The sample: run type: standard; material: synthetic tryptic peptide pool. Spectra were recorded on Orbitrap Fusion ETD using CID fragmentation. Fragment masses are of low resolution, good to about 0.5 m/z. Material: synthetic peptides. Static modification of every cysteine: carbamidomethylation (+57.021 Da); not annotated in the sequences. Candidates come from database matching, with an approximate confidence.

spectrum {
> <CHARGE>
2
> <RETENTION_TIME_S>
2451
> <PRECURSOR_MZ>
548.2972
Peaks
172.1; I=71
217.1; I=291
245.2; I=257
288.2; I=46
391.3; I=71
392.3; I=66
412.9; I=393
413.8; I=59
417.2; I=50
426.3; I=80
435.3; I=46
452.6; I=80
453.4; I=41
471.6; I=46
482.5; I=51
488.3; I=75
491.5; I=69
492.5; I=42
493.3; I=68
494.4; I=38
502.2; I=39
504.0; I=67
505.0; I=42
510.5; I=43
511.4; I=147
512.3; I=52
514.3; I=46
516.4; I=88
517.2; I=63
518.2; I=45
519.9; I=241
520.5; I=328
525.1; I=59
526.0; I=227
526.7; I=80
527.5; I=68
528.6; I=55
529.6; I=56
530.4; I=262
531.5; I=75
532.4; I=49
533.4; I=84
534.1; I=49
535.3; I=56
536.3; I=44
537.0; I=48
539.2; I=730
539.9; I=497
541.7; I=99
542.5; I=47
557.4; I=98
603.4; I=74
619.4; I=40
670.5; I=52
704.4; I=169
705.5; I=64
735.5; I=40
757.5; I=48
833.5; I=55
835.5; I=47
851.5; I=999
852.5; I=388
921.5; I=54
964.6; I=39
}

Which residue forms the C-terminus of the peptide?
Arginine [R].

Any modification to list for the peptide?
None to report.

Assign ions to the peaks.
y(2): 288.2
y(4): 488.3
y(5): 603.4
y(6): 704.4
y(7): 851.5
y(8): 964.6
b(2): 245.2
b(4): 493.3
b(8): 921.5
y(7)-H2O: 833.5
a(2): 217.1
p-H2O++: 539.2
y(6) M+1: 705.5
y(7) M+1: 852.5

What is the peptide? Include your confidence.
  MIFTDTVIR - 0.99